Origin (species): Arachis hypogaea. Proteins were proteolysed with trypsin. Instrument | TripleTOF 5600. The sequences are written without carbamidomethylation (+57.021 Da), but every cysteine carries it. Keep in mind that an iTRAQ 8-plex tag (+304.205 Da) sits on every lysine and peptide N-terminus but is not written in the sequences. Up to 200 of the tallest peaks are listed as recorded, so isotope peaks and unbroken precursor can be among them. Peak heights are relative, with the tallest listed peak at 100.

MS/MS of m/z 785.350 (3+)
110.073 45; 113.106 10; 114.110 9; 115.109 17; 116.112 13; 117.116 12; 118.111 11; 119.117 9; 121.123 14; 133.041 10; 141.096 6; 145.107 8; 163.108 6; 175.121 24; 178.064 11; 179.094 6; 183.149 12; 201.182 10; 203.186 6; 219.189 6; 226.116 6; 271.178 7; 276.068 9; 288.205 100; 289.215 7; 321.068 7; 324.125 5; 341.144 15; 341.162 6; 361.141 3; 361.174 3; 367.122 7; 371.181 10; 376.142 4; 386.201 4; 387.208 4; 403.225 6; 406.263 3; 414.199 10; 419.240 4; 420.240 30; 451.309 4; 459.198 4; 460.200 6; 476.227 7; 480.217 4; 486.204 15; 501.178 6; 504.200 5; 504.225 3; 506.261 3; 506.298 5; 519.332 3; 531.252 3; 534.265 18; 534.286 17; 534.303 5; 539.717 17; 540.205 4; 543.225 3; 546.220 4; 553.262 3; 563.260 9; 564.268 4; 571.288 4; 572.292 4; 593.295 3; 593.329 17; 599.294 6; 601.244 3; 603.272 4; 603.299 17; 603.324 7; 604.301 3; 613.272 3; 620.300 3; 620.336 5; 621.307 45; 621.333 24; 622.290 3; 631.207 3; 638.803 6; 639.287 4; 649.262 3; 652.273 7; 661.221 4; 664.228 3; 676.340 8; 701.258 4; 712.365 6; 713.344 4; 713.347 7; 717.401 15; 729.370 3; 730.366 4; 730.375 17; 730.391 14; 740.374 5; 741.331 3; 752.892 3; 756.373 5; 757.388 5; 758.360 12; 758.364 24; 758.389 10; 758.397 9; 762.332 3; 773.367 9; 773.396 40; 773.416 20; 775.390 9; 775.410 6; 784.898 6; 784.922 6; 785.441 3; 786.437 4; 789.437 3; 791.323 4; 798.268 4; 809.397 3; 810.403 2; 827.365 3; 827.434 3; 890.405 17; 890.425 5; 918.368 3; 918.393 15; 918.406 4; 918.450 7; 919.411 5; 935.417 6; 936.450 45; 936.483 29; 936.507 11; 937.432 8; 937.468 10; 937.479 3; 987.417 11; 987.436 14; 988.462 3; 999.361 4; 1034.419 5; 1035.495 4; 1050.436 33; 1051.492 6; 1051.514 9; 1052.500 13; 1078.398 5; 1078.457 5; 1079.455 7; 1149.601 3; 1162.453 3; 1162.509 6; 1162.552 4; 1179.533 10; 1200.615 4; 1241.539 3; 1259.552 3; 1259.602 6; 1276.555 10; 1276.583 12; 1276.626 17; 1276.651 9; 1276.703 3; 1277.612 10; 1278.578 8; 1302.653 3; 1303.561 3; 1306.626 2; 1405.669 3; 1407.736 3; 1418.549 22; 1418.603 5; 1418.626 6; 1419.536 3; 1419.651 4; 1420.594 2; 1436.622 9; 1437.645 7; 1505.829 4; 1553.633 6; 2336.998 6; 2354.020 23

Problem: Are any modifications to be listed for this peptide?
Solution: No modifications to list.

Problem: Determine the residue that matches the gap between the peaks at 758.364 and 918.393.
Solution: Delta = 160.029; match: cysteine (C) with carbamidomethylation (residue mass 160.031).

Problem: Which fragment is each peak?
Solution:
175.121: y1 +R
288.205: y2 +I
403.225: y3 +D
563.260: y4 +C
676.340: y5 +I
773.396: y6 +P
936.450: y7 +Y
1051.492: y8 +D
1179.533: y9 +Q
1276.583: y10 +P
638.803: y10 2+
1436.622: y11 +C
420.240: b1 +D
534.286: b2 +N
621.307: b3 +S
758.364: b4 +H
918.393: b5 +C
539.717: b6 2+ +C
1303.561: b8 +PQ
652.273: b8 2+
1418.549: b9 +D
791.323: b10 2+ +Y
271.178: y2-NH3
386.201: y3-NH3
756.373: y6-NH3
918.450: y7-H2O
919.411: y7-NH3
1162.509: y9-NH3
1259.552: y10-NH3
1418.626: y11-H2O
603.299: b3-H2O
740.374: b4-H2O
741.331: b4-NH3
371.181: b4-NH3 2+
593.329: a3
730.375: a4
890.405: a5
2354.020: prec
226.116: PQ internal
321.068: CC internal
341.144: PQD internal
110.073: immonium H
133.041: immonium C(cam)
113.106: reporter
114.110: reporter
115.109: reporter
116.112: reporter
117.116: reporter
118.111: reporter
119.117: reporter
121.123: reporter
564.268: y4 13C
604.301: b3-H2O 13C

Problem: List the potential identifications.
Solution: DNSHCCPQDYPICDIR - secure

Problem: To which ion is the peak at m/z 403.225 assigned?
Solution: Peak m/z 403.225 -> y3: the last 3 residues (DIR), charge 1+.

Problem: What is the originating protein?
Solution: Cysteine proteinase (Ahy_A07g034559, A0A445CC66), residues 407 to 422; it is shared, with other genes numbering 1.

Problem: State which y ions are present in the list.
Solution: y1, y2, y3, y4, y5, y6, y7, y8, y9, y10 and y11.